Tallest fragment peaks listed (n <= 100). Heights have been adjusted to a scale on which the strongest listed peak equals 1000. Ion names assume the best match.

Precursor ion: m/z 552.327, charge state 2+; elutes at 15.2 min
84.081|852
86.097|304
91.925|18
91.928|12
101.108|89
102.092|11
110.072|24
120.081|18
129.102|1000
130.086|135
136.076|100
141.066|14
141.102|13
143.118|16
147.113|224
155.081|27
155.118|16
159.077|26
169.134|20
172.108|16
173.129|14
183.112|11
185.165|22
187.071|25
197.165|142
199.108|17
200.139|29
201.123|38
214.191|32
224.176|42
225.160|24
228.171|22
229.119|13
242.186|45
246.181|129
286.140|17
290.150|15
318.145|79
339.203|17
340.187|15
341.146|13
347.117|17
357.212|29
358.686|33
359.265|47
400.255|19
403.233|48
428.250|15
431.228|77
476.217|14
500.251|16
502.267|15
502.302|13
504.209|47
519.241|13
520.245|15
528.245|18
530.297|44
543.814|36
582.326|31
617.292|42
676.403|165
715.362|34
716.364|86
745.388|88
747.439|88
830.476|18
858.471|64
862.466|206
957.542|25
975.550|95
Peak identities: y1 (147.113), y2 (246.181), y3 (359.265), y6 (676.403), y7 (747.439), y8 (862.466), y9 (975.550), b2 (242.186), b3 (357.212), b4 (428.250), b6 (582.326), b7 (745.388), b8 (858.471), b9 (957.542), y1-H2O (129.102), y1-NH3 (130.086), y2-H2O (228.171), b2-H2O (224.176), b2-NH3 (225.160), b3-H2O (339.203), b3-NH3 (340.187), a1 (101.108), a2 (214.191), a4 (400.255), a8 (830.476), prec-NH3^2 (543.814), PGY internal (318.145), DAPG internal (341.146), PGYI internal (431.228), PGYIV internal (530.297), imm K-NH3 (84.081), imm L/I (86.097), imm Y (136.076)
Possible sequences: {"KIDAPGYIVK": "99%"}
Matched intensity: 81%
Bonds covered: 8 of 9
Source protein: Small ribosomal subunit protein uS4 (rps4, O26142)
Taxon: Methanothermobacter thermautotrophicus
Precursor neutral mass: 1102.639 Da
Residues whose order the peaks leave open: P5-G6

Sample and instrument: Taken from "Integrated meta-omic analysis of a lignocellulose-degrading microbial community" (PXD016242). Recorded for this sample: organism: SEM1b microbial consortium (Ruminiclostridium thermocellum, Coprothermobacter proteolyticus, Methanothermobacter thermautotrophicus and others); material: cells from culture; medium: spruce cellulose medium; time: 13 h. Digestion enzyme: trypsin. Which instrument and fragmentation? Q Exactive and HCD.